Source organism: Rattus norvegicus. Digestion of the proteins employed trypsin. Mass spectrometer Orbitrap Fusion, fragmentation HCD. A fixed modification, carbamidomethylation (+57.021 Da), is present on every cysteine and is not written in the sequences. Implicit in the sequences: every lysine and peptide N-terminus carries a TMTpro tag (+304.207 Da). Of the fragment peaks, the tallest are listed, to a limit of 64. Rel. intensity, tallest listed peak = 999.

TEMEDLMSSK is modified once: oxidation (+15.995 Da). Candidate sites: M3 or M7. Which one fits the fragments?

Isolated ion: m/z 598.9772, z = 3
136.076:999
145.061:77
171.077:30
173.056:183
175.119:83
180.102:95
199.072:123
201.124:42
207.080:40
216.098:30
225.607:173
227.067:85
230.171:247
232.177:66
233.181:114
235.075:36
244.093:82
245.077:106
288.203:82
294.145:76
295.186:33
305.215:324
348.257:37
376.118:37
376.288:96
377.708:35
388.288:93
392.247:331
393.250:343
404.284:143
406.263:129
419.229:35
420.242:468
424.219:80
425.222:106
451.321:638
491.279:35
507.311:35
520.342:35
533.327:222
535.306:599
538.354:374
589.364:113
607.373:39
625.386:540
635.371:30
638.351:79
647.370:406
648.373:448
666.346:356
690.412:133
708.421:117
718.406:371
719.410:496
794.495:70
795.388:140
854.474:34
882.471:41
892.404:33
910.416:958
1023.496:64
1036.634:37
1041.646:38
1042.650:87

Modification site M7, peptide TEMEDLM[Oxidation]SSK. The ions b3+ at 666.346, b4+ at 795.388 and b5+ at 910.416 fit M7 and not M3.

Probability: 99%
Assigned peaks: 305.22 cleaved tag, 376.12 int(MED), 377.71 y4-H2O++, 406.26 b1+, 451.32 y1+, 507.31 a2+, 520.34 y2-H2O+, 535.31 b2+, 538.35 y2+, 607.37 y3-H2O+, 625.39 y3+, 638.35 a3+, 666.35 b3+, 708.42 y4-CH4SO+, 795.39 b4+, 892.40 b5-H2O+, 910.42 b5+, 1023.50 b6+